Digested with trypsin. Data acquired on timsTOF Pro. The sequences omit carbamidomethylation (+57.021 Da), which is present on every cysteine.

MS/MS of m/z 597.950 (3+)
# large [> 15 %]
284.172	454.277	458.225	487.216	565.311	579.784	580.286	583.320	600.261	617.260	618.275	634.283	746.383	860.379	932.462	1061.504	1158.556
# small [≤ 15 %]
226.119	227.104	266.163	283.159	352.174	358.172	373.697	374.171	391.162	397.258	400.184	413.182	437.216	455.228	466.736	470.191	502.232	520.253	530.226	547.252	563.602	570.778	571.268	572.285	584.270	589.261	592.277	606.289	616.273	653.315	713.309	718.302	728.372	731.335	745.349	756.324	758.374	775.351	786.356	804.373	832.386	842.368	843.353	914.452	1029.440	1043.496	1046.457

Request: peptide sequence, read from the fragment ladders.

For precursor m/z 597.950 and charge 3+: neutral mass 1790.828 Da.

y ladder, starting at 19.018 for water plus a proton, read from the C-terminus:
y2 284.172: +265.154 = a gap that fits H + K (order open)
y3 397.258: +113.086 = L/I
y4 454.277: +57.019 = G
y5 583.320: +129.043 = E
y6 746.383: +163.063 = Y
y7 932.462: +186.079 = W
y8 1061.504: +129.042 = E
y9 1158.556: +97.052 = P
Interval from the last y ion to the full peptide (MH+): 633.28 = an unread stretch

b-ion ladder, read starting at the N-terminus, from a single proton (1.007):
b ion 358.172: +357.165 = an unread stretch
b ion 487.216: +129.044 = E
b ion 634.283: +147.067 = F
b ion 731.335: +97.052 = P
b ion 860.379: +129.044 = E
b ion 1046.457: +186.078 = W

That gives <357.165>EFPEWYEGL<265.154>; these steps do not settle the rest. Read L as L or I.

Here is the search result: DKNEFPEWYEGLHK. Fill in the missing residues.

357.165 = DKN (calculated 357.165)
265.154 = HK (calculated 265.154)
Peptide mass: 1790.826 Da (calculated).

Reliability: 0.98
Fragment assignments: 226.119 b2-H2O, 227.104 b2-NH3, 266.163 y2-H2O, 283.159 y5-H2O²⁺, 284.172 y2, 358.172 b3, 373.697 y6²⁺, 374.171 internal-EFP, 391.162 internal-NEF, 397.258 y3, 413.182 internal-PEW, 437.216 internal-EGLH, 454.277 y4, 458.225 y7-NH3²⁺, 466.736 y7²⁺, 470.191 b4-NH3, 487.216 b4, 565.311 y5-H2O, 570.778 y9-H2O²⁺, 571.268 y9-NH3²⁺, 579.784 y9²⁺, 580.286 y9²⁺ iso1, 583.320 y5, 592.277 parent-NH3³⁺, 606.289 a5, 616.273 b5-H2O, 617.260 b5-NH3, 634.283 b5, 653.315 y10²⁺, 728.372 y6-H2O, 731.335 b6, 746.383 y6, 832.386 a7, 842.368 b7-H2O, 843.353 b7-NH3, 860.379 b7, 914.452 y7-H2O, 932.462 y7, 1029.440 b8-NH3, 1043.496 y8-H2O, 1046.457 b8, 1061.504 y8, 1158.556 y9